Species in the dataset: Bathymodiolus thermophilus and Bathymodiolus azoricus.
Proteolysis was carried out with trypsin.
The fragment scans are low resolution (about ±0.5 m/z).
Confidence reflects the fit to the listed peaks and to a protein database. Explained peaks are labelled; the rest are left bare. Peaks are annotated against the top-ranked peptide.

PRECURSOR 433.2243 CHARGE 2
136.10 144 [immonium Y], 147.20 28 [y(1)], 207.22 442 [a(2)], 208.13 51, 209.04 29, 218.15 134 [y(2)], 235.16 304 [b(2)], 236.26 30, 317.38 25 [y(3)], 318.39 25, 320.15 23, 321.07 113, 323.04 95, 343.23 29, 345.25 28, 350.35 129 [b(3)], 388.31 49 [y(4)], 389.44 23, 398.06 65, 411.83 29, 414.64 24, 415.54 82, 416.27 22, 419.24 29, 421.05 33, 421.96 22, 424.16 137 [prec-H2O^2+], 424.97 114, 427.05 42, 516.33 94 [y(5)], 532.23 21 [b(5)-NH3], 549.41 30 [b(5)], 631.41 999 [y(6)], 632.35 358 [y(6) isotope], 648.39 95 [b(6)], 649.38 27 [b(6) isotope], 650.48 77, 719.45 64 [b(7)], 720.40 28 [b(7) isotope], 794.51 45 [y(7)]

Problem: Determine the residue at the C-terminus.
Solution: Lysine, written K.

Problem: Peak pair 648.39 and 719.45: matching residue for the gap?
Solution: The observed gap, 71.06, agrees with the residue mass of alanine (A), 71.04.

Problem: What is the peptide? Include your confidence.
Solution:
- AYDQAVAK: 0.99

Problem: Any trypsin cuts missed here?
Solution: There are none.

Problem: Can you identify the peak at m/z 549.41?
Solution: m/z 549.41 is identified as b(5), representing the first 5 residues (AYDQA), charge 1+.